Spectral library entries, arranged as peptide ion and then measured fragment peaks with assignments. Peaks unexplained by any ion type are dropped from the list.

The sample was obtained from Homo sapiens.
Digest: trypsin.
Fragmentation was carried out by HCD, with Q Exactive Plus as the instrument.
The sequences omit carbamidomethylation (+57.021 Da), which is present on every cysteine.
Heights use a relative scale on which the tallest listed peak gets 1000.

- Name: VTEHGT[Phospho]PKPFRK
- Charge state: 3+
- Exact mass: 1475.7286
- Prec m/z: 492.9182
|| peak_mz || Rel. Int. || ion ||
|| 110.072 || 440 || immonium H ||
|| 112.087 || 215 || immonium R-17 ||
|| 120.081 || 321 || immonium F ||
|| 129.102 || 1000 || y1-18 ||
|| 130.086 || 179 || y1-17 ||
|| 147.113 || 171 || y1 ||
|| 173.128 || 273 || a2 ||
|| 183.112 || 59 || b2-18 ||
|| 201.124 || 56 || b2 ||
|| 386.743 || 74 || y6(2+) ||
|| 407.168 || 76 || internal T[Phospho]PK ||
|| 456.768 || 167 || y8-98(2+) ||
|| 459.896 || 75 || y11(3+) ||
|| 467.223 || 53 || b4 ||
|| 525.305 || 163 || y9-98(2+) ||
|| 547.336 || 920 || y4 ||
|| 574.294 || 58 || y9(2+) ||
|| 589.824 || 73 || y10-98(2+) ||
|| 607.281 || 165 || b6-98 ||
|| 640.349 || 306 || y11-98(2+) ||
|| 772.479 || 168 || y6 ||
|| 912.535 || 65 || y8-98 ||
Posterior probability: 99%

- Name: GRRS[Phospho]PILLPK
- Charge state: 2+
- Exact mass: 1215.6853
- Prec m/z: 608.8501
|| peak_mz || Rel. Int. || ion ||
|| 101.108 || 14 || immonium K ||
|| 112.087 || 30 || immonium R-17 ||
|| 129.102 || 521 || y1-18 ||
|| 130.086 || 49 || y1-17 ||
|| 147.113 || 129 || y1 ||
|| 183.149 || 34 || internal PI-28 ||
|| 211.145 || 21 || internal PI ||
|| 226.155 || 295 || y2-18 ||
|| 244.165 || 557 || y2 ||
|| 324.227 || 14 || internal PIL ||
|| 357.249 || 80 || y3 ||
|| 370.232 || 27 || b3 ||
|| 374.186 || 105 || b6(2+) ||
|| 381.743 || 59 || b7-98(2+) ||
|| 430.729 || 254 || b7(2+) ||
|| 438.282 || 115 || b8-98(2+) ||
|| 439.250 || 67 || b4-98 ||
|| 487.270 || 145 || b8(2+) ||
|| 559.861 || 1000 || parent-98(2+) ||
|| 680.468 || 36 || y6 ||
|| 747.359 || 30 || b6 ||
|| 860.451 || 82 || b7 ||
|| 875.549 || 30 || b8-98 ||
|| 945.539 || 152 || a8 ||
|| 973.535 || 187 || b8 ||
Posterior probability: 99%